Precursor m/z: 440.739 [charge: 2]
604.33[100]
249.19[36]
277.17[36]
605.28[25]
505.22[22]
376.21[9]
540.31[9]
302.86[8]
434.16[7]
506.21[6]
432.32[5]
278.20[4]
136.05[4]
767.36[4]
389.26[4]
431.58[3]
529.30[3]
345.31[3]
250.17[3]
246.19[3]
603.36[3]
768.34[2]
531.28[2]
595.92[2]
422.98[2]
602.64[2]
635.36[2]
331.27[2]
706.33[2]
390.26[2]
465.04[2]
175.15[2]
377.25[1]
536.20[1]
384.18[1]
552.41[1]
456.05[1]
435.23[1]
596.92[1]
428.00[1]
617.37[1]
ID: LYVC[+57.0215]VAR
Estimated confidence: 0.99
Modifications: carbamidomethylation on C4
Calculated mass: 879.4637 Da
Order not fixed by the main ion series: none
Identified fragments: 136.05 immonium Y; 175.15 y1; 246.19 y2; 249.19 a2; 277.17 b2; 302.86 y5^2+; 345.31 y3; 376.21 b3; 377.25 b3 13C; 505.22 y4; 506.21 y4 13C; 604.33 y5; 605.28 y5 13C; 635.36 b5; 706.33 b6; 767.36 y6; 768.34 y6 13C

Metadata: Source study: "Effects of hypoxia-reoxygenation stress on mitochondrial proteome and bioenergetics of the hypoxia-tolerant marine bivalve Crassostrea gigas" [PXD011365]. Species sampled: Magallana gigas. Sample details: material: gill mitochondria; extract: phosphoprotein-enriched mitochondrial proteins. Cleaved with trypsin. The fragment scans are low resolution (about ±0.5 m/z).